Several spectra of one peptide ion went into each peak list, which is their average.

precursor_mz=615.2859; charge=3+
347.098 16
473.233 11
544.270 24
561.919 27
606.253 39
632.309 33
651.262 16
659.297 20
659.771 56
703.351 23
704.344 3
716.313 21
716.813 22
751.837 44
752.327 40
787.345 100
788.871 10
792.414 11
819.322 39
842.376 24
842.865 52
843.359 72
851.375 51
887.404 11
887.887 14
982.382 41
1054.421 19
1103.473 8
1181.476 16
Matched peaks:
473.233 → y3
544.270 → y4
659.297 → y5
819.322 → y6
982.382 → y7
1181.476 → y9
659.771 → y10²⁺
716.313 → y11²⁺
751.837 → y12²⁺
787.345 → y13²⁺
851.375 → y14²⁺
651.262 → y10-NH3²⁺
842.376 → y14-H2O²⁺
842.865 → y14-NH3²⁺
347.098 → C[+57.0215]DA internal
716.813 → y11²⁺ 13C
752.327 → y12²⁺ 13C
843.359 → y14-NH3²⁺ 13C
Best candidate: AAQAAIHQAYC[+57.0215]DAYYK 99%
Chemical formula: C82H118N22O25S; Share of listed intensity explained: 77%; Order not shown by the fragments: Q8-A9, Y14-K16

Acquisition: In terms of species, the sample is from Zea mays. Fragmentation | CID.